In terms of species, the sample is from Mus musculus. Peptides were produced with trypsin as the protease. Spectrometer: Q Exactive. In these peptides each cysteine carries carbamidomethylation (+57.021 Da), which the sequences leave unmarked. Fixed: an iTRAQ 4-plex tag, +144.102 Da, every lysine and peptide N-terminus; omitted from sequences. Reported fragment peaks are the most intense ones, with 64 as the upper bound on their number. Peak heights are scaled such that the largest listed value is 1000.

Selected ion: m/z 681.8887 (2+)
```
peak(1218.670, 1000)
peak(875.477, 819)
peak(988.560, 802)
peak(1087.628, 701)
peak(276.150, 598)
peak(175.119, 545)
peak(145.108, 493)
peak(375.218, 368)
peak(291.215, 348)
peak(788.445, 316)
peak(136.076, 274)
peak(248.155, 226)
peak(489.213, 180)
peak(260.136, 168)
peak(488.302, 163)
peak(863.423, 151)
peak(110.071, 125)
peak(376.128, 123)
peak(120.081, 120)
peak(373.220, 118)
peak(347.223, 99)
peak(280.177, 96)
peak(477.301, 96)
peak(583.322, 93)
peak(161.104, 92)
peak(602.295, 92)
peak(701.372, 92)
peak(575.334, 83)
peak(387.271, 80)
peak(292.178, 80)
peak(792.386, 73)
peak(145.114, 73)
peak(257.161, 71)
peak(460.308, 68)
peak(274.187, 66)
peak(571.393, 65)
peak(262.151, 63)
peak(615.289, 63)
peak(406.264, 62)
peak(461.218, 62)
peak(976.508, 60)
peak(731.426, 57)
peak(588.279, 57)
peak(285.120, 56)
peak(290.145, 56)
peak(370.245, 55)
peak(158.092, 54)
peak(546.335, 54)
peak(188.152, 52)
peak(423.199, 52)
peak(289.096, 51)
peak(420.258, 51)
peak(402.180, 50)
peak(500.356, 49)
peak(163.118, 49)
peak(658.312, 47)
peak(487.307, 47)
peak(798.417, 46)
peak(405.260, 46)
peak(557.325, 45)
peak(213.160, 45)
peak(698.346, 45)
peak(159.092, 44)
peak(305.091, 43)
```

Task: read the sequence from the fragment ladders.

Neutral mass 1361.763 Da (precursor m/z 681.8887, 2+).

y-ion ladder, read starting at the C-terminus, from H2O plus a proton (19.018):
y1 175.119: +156.101 = R
y2 274.187: +99.068 = V
y3 387.271: +113.084 = L/I
y4 500.356: +113.085 = L/I
y5 571.393: +71.037 = A
y6 731.426: +160.033 = C(+57.02)
y7 788.445: +57.019 = G
y8 875.477: +87.032 = S
y9 988.560: +113.083 = L/I
y10 1087.628: +99.068 = V
Gap from the last y ion to MH+: 275.14 = M with the terminal +144.10

b series, read from the N-terminus, starting from a proton (1.007):
b1 276.150: +275.143 = M with the terminal +144.10
b2 375.218: +99.068 = V
b3 488.302: +113.084 = L/I
b4 575.334: +87.032 = S
b6 792.386: +217.052 = a mass that would fit C(+57.02) + G
b7 863.423: +71.037 = A
b8 976.508: +113.085 = L/I
The whole peptide (MH+ - H2O) lies 368.25 above the last b ion, matching residues not identified by this step

The matching sequence is MVLSGCAIIVR, which has a calculated mass of 1361.764 Da. The ladders do not distinguish L from I.

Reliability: high
Peak assignments:
intact tag	145.11
y1-17	158.09
y1	175.12
internal VL	213.16
a1	248.16
y2-17	257.16
y2	274.19
b1	276.15
internal GCA	289.10
internal SGC	305.09
a2	347.22
y3-17	370.25
b2	375.22
internal SGCA	376.13
y3	387.27
internal GCAI	402.18
a3	460.31
b3	488.30
y4	500.36
b4-18	557.33
y5	571.39
b4	575.33
y6	731.43
y7	788.45
b6	792.39
b7	863.42
y8	875.48
b8	976.51
y9	988.56
y10	1087.63